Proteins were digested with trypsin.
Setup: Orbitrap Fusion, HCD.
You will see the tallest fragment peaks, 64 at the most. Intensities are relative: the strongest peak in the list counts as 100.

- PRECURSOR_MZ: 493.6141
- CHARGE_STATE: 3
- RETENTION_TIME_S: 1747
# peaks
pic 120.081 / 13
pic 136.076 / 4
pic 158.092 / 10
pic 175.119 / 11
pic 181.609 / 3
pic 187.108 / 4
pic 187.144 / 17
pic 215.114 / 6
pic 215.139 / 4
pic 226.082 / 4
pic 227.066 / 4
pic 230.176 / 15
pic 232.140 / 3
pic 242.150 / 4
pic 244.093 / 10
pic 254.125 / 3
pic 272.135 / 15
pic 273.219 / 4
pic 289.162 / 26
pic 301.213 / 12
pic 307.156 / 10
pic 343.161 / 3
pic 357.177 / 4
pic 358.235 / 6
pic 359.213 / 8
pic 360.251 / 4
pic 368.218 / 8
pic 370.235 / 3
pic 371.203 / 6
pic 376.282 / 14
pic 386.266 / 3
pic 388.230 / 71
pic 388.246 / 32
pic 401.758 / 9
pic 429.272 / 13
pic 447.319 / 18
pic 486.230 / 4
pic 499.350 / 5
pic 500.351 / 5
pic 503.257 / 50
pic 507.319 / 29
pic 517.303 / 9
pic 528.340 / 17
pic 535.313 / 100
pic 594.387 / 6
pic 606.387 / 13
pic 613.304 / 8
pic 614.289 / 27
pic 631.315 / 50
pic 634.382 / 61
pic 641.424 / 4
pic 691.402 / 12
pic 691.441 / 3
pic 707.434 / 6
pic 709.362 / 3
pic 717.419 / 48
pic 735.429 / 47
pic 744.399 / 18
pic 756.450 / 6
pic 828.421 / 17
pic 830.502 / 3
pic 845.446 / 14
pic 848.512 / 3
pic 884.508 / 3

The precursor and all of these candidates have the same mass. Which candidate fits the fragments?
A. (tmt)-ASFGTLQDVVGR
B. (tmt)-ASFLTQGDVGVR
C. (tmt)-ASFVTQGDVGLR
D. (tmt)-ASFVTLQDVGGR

Choice D, (tmt)-ASFVTLQDVGGR. Matching the b and y ions to the spectrum gives 4 for A, 3 for B, 7 for C and 11 for D.

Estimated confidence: very strong, 99%
Peak annotations: 120.08 = Imm-F, 158.09 = y(1)-NH3, 175.12 = y(1), 187.14 = int(TL-CO), 215.11 = y(2)-NH3, 215.14 = int(TL), 232.14 = y(2), 242.15 = int(LQ), 244.09 = int(QD), 272.14 = y(3)-NH3, 289.16 = y(3), 307.16 = y(6)-H2O²⁺, 343.16 = int(QDV), 357.18 = int(LQD), 371.20 = y(4)-NH3, 388.23 = y(4), 486.23 = y(5)-NH3, 503.26 = y(5), 613.30 = y(6)-H2O, 614.29 = y(6)-NH3, 631.32 = y(6), 634.38 = b(4), 717.42 = b(5)-H2O, 735.43 = b(5), 744.40 = y(7), 828.42 = y(8)-NH3, 830.50 = b(6)-H2O, 845.45 = y(8), 848.51 = b(6)